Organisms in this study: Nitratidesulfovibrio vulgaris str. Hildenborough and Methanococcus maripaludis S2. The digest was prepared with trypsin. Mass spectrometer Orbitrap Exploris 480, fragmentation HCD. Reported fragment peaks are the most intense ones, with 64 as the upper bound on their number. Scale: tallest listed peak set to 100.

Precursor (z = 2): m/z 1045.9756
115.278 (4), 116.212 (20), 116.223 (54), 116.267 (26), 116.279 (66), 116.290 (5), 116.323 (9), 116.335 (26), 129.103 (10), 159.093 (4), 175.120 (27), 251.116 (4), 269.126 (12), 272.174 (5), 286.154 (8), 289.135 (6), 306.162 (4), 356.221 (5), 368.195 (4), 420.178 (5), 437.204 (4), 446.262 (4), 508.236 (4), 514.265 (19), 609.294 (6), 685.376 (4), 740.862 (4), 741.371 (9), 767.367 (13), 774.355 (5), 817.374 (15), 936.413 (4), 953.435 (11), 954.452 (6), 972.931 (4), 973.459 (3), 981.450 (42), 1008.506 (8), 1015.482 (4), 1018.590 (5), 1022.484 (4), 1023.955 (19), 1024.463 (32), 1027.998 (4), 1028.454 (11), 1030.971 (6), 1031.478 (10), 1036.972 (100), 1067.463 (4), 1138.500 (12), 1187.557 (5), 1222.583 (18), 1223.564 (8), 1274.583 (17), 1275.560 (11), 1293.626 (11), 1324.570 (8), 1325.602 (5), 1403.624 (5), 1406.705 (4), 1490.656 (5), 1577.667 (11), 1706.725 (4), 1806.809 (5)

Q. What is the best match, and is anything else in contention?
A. ERVESSESYAWGTTAMMR
Certainty: confident, 99%
Not ruled out: none

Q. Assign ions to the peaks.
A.
y1 175.12
y2 306.16
y3 437.20
y4 508.24
y5 609.29
y7 767.37
y8 953.44
y9 1024.46
y10 1187.56
y11 1274.58
y12 1403.62
y13 1490.66
y14 1577.67
y15 1706.73
y17^2+ 981.45
b2 286.15
b4 514.27
b7 817.37
b9 1067.46
b10 1138.50
b11 1324.57
y2-17 289.14
y3-17 420.18
y8-17 936.41
y17-17^2+ 972.93
b2-17 269.13
b3-17 368.20
parent-18^2+ 1036.97
imm W 159.09